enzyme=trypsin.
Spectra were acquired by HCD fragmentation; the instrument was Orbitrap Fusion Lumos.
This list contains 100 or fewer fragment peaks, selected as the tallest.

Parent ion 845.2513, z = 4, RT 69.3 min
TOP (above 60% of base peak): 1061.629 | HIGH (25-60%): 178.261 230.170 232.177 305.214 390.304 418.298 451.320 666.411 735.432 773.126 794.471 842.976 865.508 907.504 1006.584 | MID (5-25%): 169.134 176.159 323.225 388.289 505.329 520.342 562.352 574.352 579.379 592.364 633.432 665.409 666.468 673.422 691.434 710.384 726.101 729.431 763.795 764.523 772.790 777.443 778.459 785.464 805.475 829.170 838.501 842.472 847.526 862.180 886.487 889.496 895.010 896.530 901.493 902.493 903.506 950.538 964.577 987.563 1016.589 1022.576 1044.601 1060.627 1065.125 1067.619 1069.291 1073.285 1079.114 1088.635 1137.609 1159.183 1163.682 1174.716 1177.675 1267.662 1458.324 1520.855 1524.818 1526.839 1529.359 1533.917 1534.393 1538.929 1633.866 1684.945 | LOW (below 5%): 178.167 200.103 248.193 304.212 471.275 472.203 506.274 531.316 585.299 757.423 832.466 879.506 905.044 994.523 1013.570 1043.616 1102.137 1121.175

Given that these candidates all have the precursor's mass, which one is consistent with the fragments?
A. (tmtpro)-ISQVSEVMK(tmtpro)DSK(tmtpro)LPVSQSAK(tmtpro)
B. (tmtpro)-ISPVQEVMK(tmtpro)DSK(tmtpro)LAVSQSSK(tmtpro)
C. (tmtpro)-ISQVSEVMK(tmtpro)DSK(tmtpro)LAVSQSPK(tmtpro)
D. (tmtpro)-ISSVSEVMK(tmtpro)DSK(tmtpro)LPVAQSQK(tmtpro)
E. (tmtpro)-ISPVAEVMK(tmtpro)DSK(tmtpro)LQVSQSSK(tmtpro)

D.

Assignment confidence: 0.99
What each peak is: int(AQ) 200.103, intact tag 305.214, a1 390.304, b1 418.298, y1 451.320, b2 505.329, int(SK(tmtpro)) 520.342, y7^2 531.316, y2-17 562.352, b3-18 574.352, y2 579.379, b3 592.364, y3 666.411, b4-18 673.422, b4 691.434, b12^3 735.432, b13^3 773.126, y4-17 777.443, b5 778.459, b9^2 785.464, y4 794.471, b14^3 805.475, b15^3 838.501, b10^2 842.976, y10^2 847.526, b16^3 862.180, y5 865.508, a6 879.506, b11^2 886.487, b6-18 889.496, y16^3 896.530, y11^2 905.044, b6 907.504, y6 964.577, y19^3 987.563, b7 1006.584, y7-18 1043.616, y7-17 1044.601, y7 1061.629, b8 1137.609, b13^2 1159.183, y8 1174.716, b10 1684.945